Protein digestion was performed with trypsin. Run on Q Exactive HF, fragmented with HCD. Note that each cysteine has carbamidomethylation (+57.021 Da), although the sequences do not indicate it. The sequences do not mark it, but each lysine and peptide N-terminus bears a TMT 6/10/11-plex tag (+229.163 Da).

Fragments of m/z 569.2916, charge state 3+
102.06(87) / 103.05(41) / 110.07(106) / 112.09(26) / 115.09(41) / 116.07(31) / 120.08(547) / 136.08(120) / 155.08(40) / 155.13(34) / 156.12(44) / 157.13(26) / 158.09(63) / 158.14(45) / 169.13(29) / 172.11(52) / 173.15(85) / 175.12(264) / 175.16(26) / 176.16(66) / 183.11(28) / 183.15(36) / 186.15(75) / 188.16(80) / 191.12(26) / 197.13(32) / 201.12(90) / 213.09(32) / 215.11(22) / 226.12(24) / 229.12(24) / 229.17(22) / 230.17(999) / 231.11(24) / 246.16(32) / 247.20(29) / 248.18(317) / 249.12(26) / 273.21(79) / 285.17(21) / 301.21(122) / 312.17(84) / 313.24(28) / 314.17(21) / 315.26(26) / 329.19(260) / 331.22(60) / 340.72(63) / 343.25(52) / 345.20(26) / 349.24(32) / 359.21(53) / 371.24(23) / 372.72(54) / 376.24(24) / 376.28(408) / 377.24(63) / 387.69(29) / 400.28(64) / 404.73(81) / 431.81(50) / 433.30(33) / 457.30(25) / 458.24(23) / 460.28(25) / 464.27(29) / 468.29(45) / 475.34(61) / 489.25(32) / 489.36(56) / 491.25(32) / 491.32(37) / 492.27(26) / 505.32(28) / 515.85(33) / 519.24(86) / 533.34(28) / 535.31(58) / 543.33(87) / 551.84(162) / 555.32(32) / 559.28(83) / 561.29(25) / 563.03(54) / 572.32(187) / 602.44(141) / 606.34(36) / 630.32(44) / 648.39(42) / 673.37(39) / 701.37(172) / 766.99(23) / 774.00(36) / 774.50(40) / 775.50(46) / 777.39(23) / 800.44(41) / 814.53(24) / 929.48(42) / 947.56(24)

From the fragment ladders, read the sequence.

The precursor is at m/z 569.2916, its charge is 3+, and its neutral mass is 1704.853 Da.

y ions in order from the C-terminus, measured from water plus a proton (19.018):
y1 175.12: +156.10 = R
y3 329.19: +154.07 = possibly G + P
y4 458.24: +129.05 = E
y5 559.28: +101.04 = T
y6 630.32: +71.04 = A
y7 777.39: +147.07 = F
What is left from the last y ion to MH+: 928.47 = a gap, not read here

b series, reading in from the N-terminus, initial value a proton (1.007):
b1 301.21: +300.20 = A with the terminal +229.16
b2 400.28: +99.07 = V
b3 457.30: +57.02 = G
b4 572.32: +115.02 = D
b5 701.37: +129.05 = E
b6 800.44: +99.07 = V
b7 929.48: +129.04 = E

So far the sequence reads AVGDEVEFATE[gap 154.07]R, with masses in place of the unread parts.

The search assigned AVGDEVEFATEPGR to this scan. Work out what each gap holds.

PG accounts for the 154.07 gap (calc. 154.074).
Calculated mass 1704.852 Da; observed 1704.853 Da.

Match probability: 99%
Ion assignments: 175.12 = y1, 329.19 = y3, 458.24 = y4, 559.28 = y5, 630.32 = y6, 777.39 = y7, 301.21 = b1, 400.28 = b2, 457.30 = b3, 572.32 = b4, 701.37 = b5, 800.44 = b6, 929.48 = b7, 158.09 = y1-NH3, 215.11 = y2-NH3, 312.17 = y3-NH3, 273.21 = a1, 673.37 = a5, 102.06 = immonium E, 112.09 = immonium R-NH3, 120.08 = immonium F, 230.17 = intact tag